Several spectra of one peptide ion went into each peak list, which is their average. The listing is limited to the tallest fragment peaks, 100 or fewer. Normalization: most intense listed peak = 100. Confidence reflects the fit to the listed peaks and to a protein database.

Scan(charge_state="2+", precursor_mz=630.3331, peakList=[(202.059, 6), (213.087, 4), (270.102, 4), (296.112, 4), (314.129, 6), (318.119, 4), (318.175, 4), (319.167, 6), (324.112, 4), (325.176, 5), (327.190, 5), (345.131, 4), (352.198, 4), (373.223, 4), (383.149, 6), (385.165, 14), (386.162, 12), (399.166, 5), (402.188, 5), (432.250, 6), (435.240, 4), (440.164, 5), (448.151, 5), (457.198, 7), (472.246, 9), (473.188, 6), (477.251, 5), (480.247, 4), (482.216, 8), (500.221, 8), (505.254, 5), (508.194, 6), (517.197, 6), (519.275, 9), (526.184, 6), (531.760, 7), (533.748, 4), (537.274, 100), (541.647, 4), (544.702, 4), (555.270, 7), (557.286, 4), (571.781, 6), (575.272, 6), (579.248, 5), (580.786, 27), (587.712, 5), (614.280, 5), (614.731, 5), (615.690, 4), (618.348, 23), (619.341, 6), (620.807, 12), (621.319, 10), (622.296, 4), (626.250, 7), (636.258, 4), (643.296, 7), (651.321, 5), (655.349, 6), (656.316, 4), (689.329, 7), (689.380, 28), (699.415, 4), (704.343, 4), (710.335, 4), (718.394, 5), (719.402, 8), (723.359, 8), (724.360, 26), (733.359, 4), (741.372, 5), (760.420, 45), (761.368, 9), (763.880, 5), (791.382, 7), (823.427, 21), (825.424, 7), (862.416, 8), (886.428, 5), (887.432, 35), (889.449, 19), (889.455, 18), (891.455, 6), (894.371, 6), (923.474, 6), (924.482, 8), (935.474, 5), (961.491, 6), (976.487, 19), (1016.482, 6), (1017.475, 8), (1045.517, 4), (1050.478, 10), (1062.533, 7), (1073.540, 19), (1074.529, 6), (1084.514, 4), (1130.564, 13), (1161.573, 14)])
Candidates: {"VSPSEAAVSIGSR": "99%"}
PTMs: none | Chemical formula: C52H90N16O20 | Calculated mass: 1258.6517 Da | Order taken from the database: G11-R13
Interpreted peaks: internal PSE at 314.129 | y3 at 319.167 | internal PSEA at 385.165 | y4 at 432.250 | b5-H2O at 482.216 | b5 at 500.221 | y5 at 519.275 | y11++ at 537.274 | internal PSEAAV at 555.270 | y12-H2O++ at 571.781 | y12++ at 580.786 | y6 at 618.348 | y6 isotope at 619.341 | parent-H2O++ at 621.319 | y7 at 689.380 | b8-H2O at 723.359 | b8 at 741.372 | y8 at 760.420 | y9 at 889.455 | b10-H2O at 923.474 | y10 at 976.487 | y11 at 1073.540 | y11 isotope at 1074.529

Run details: Biological source: Zea mays. Method used for fragmentation: CID.